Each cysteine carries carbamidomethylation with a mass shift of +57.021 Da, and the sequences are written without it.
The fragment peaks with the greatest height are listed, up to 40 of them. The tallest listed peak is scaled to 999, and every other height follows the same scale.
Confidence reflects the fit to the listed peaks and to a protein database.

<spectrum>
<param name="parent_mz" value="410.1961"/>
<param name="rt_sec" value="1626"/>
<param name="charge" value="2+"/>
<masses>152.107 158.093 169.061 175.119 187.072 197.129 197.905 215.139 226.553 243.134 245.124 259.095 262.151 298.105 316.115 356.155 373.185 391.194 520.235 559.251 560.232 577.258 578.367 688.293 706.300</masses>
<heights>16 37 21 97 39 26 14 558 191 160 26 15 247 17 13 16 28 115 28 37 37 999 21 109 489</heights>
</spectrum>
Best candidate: LEGEESR
Certainty: 0.99
Formula: C32H54N10O15
Precursor mass error: +0.8 ppm
Intensity explained: 91%
Bonds covered: 6 of 6
Protein match: Keratin, type II cytoskeletal 1 (KRT1, P04264)
Order not fixed by the main ion series: none
Labelled peaks:
y1-NH3 158.09
internal EG-H2O 169.06
y1 175.12
internal EG 187.07
a2 215.14
b2 243.13
y2-NH3 245.12
y2 262.15
internal EGE-H2O 298.11
internal EGE 316.12
y3-H2O 373.19
y3 391.19
y4 520.24
y5-H2O 559.25
y5-NH3 560.23
y5 577.26
y6-H2O 688.29
y6 706.30

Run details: Peptides were generated by digestion with trypsin. Instrument used: Orbitrap Exploris 480.